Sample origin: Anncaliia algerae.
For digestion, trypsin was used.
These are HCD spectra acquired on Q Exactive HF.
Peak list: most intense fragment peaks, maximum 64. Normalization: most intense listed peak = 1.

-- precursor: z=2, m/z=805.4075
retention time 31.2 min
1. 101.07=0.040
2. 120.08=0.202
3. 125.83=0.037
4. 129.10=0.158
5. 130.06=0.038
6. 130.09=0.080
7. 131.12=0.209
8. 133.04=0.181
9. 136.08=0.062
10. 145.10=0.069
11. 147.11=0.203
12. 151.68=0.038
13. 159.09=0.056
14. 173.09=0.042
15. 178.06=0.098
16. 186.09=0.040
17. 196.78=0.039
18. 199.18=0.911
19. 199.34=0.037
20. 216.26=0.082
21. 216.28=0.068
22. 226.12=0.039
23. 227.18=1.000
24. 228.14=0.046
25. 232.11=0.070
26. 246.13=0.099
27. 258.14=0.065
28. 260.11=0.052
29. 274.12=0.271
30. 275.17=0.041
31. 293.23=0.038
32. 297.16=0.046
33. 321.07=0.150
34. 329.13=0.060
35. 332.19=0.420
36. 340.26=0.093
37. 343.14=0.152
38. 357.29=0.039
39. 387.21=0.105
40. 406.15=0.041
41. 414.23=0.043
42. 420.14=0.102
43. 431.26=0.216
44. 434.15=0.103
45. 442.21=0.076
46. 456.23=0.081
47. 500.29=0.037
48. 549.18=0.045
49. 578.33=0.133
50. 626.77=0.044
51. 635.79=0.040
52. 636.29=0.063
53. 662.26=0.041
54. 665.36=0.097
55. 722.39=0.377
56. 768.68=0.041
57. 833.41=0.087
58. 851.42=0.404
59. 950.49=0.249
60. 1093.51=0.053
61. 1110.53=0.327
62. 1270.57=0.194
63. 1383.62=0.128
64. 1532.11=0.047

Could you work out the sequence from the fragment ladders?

Neutral precursor mass: 1608.800 Da, from m/z 805.4075 at charge 2+.

The y series is read from the C-terminus and starts from water plus a proton (19.018):
y1 147.11: +128.09 = K
y2 275.17: +128.06 = Q
y3 332.19: +57.02 = G
y4 431.26: +99.07 = V
y5 578.33: +147.07 = F
y6 665.36: +87.03 = S
y7 722.39: +57.03 = G
y8 851.42: +129.03 = E
y9 950.49: +99.07 = V
y10 1110.53: +160.04 = C(+57.02)
y11 1270.57: +160.04 = C(+57.02)
From the last y ion to the intact peptide (MH+): 339.24 = a gap, not read here

We read the b series from the N-terminus, starting from a proton (1.007):
b2 227.18: +226.17 = perhaps L/I + L/I
b3 340.26: +113.08 = L/I
b4 500.29: +160.03 = C(+57.02)

These singly charged ions give only part of the sequence: [gap 226.17]LC[Carbamidomethyl]C[Carbamidomethyl]VEGSFVGQK. L = Leu or Ile.

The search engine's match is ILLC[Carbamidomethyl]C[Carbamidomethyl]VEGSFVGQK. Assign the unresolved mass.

226.17 = IL (calculated 226.168)
Its calculated mass is 1608.800 Da, and the precursor gives 1608.800.

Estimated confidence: 0.99
Assigned peaks: 101.07 imm Q | 120.08 imm F | 129.10 y(1)-H2O+ | 130.09 y(1)-NH3+ | 133.04 imm C(cam) | 147.11 y(1)+ | 186.09 int. GQ | 199.18 a(2)+ | 227.18 b(2)+ | 232.11 int. C[Carbamidomethyl]V-CO | 246.13 int. LC[Carbamidomethyl]-CO | 258.14 y(2)-NH3+ | 260.11 int. C[Carbamidomethyl]V | 274.12 int. LC[Carbamidomethyl] | 275.17 y(2)+ | 321.07 int. C[Carbamidomethyl]C[Carbamidomethyl] | 332.19 y(3)+ | 340.26 b(3)+ | 387.21 int. LLC[Carbamidomethyl] | 420.14 int. C[Carbamidomethyl]C[Carbamidomethyl]V | 431.26 y(4)+ | 434.15 int. LC[Carbamidomethyl]C[Carbamidomethyl] | 500.29 b(4)+ | 549.18 int. C[Carbamidomethyl]C[Carbamidomethyl]VE | 578.33 y(5)+ | 626.77 y(11)-H2O++ | 635.79 y(11)++ | 665.36 y(6)+ | 722.39 y(7)+ | 833.41 y(8)-H2O+ | 851.42 y(8)+ | 950.49 y(9)+ | 1093.51 y(10)-NH3+ | 1110.53 y(10)+ | 1270.57 y(11)+ | 1383.62 y(12)+